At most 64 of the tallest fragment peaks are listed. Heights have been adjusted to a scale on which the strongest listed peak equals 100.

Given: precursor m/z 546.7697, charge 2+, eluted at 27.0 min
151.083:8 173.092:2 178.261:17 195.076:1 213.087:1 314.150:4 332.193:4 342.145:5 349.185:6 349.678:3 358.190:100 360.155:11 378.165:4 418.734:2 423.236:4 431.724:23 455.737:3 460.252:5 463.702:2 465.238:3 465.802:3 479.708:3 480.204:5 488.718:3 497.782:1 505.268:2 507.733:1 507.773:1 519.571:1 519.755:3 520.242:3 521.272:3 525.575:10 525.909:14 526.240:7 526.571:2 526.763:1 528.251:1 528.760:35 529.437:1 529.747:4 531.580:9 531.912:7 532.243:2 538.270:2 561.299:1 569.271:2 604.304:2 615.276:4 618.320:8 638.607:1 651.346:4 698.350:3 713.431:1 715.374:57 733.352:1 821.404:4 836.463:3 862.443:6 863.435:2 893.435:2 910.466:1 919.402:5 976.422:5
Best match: ETFPGTQGQK
Confidence: secure, 99%
Modifications: none
Formula: C47H73N13O17
Mass error: +0.1 ppm
Protein match: G-protein coupled receptor-associated sorting protein 2 (GPRASP2, Q96D09)
Protein's organism: Homo sapiens
Stretches of unproven order: E1-T2, G8-K10
Matched peaks:
ion	m/z
y3	332.193
y4	460.252
y5	561.299
y6	618.320
y7	715.374
y7^2	358.190
y8	862.443
y8^2	431.724
b3	378.165
b5	532.243
y7-NH3	698.350
y7-H2O^2	349.185
y7-NH3^2	349.678
b2-H2O	213.087
b3-H2O	360.155
b6-H2O	615.276
internal PGTQGQ	569.271

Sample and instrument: Taxon: Homo sapiens. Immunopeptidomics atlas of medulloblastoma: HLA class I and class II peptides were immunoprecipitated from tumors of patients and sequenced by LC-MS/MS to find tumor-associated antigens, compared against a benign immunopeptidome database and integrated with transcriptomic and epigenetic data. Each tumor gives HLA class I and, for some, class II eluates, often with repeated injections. Sample conditions: material: brain tumor tissue; clinical group: medulloblastoma; extract: HLA class I immunoprecipitation (W6/32). The experiment did not involve protease digestion of the sample. Fragmentation: CID; instrument: Orbitrap Fusion Lumos.